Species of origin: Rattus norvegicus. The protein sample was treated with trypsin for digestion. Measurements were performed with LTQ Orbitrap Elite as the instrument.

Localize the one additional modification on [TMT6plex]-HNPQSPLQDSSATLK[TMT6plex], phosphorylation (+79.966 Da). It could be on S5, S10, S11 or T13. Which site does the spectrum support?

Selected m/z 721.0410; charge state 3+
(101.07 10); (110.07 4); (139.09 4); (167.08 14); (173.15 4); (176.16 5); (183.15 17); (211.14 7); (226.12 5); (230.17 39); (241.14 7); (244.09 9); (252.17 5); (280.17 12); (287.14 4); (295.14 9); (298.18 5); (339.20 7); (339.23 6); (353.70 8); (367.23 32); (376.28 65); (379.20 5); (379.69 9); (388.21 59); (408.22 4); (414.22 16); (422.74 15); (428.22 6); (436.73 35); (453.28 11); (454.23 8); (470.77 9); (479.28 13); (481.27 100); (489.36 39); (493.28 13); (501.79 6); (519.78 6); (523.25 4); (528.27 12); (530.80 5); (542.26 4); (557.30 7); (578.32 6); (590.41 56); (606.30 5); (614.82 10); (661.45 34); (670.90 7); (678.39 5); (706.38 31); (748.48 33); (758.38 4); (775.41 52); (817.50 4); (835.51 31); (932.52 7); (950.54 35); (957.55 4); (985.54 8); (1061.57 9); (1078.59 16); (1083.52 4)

When tested against y6+ at 835.51, y7+ at 950.54 and y8+ at 1078.59, the placement at S5 holds and the placement at S10 does not. Take y5+ at 748.48, y6+ at 835.51 and y7+ at 950.54: this evidence fits S5 and not S11. Compatible with y3+ at 590.41, y4+ at 661.45 and y7+ at 950.54: S5. Not compatible: T13. The modification lies on S5, hence [TMT6plex]-HNPQS[Phospho]PLQDSSATLK[TMT6plex].

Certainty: near certain
Ions assigned: 101.07 Q immonium, 110.07 H immonium, 183.15 int. PL-CO, 211.14 int. PL, 226.12 int. PQ, 230.17 tag ion, 241.14 b2++, 244.09 int. QD, 339.20 int. PLQ, 339.23 a1+, 353.70 b4++, 367.23 b1+, 376.28 y1+, 388.21 b5-H3PO4++, 436.73 b6-H3PO4++, 453.28 a2+, 454.23 int. PLQD, 481.27 b2+, 489.36 y2+, 493.28 b7-H3PO4++, 530.80 y8-H2O++, 542.26 b7++, 557.30 b8-H3PO4++, 578.32 b3+, 590.41 y3+, 614.82 b9-H3PO4++, 661.45 y4+, 678.39 a4+, 706.38 b4+, 748.48 y5+, 775.41 b5-H3PO4+, 817.50 y6-H2O+, 835.51 y6+, 932.52 y7-H2O+, 950.54 y7+, 985.54 b7-H3PO4+, 1061.57 y8-NH3+, 1078.59 y8+, 1083.52 b7+